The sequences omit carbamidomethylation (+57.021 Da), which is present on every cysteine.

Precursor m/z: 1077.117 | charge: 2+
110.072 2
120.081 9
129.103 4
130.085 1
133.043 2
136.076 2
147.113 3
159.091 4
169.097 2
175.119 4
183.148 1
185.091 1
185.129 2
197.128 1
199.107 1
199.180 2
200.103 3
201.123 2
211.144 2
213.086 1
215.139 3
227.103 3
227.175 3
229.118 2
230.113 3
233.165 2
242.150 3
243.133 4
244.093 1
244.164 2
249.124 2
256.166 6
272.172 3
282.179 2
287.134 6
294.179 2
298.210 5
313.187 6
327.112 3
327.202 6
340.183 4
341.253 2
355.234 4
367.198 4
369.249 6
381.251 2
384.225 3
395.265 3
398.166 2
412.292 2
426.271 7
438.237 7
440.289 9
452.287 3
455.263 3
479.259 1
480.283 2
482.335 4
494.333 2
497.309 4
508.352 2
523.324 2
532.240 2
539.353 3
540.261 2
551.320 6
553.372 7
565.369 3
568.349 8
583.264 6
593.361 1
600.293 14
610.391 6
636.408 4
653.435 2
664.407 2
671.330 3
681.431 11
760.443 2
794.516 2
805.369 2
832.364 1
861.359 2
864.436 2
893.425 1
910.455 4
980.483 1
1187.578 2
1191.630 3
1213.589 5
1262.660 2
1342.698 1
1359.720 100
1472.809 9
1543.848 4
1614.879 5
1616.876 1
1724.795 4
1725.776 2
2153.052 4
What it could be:
* LLQALAALPALPAPAAAPPACR: secure
Modified residues: only the fixed ones
Calculated mass: 2152.2191 Da
Explained intensity: 57%
Cleavages seen: 13 of 21
Peptide ends: one end was not made by the enzyme
Annotated peaks:
y1 +R	175.119
y5	600.293
y6 +A	671.330
y9 +PAA	910.455
y12 +LPA	1191.630
y13 +A	1262.660
y14 +P	1359.720
y15 +L	1472.809
y16 +A	1543.848
y17 +A	1614.879
b2 +LL	227.175
b3 +Q	355.234
b4 +A	426.271
b5 +L	539.353
b6 +A	610.391
b7 +A	681.431
b8 +L	794.516
y5-NH3	583.264
y9-NH3	893.425
y14-NH3	1342.698
b6-NH3	593.361
b7-NH3	664.407
a2	199.180
a7	653.435
internal PA	169.097
internal LP-CO	183.148
internal AL	185.129
internal QA	200.103
internal LP	211.144
internal LQ	242.150
internal ALA	256.166
internal ALP	282.179
internal LQA	313.187
internal ALAA	327.202
internal LAAL	369.249
internal QALA	384.225
internal LPAL	395.265
internal PAPAAA	479.259
imm C(cam)	133.043

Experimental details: The study covers Spodoptera frugiperda and Trichoplusia ni. Sample details: strain: Sf21; material: cells; extract: tryptic peptides, high pH reversed-phase prefractionated; method: MaxQuant Andromeda peak list, HCD FTMS. The peptides come from proteins digested with trypsin. The peak lists were processed by MaxQuant, which moves fragments of known charge to their 1+ m/z.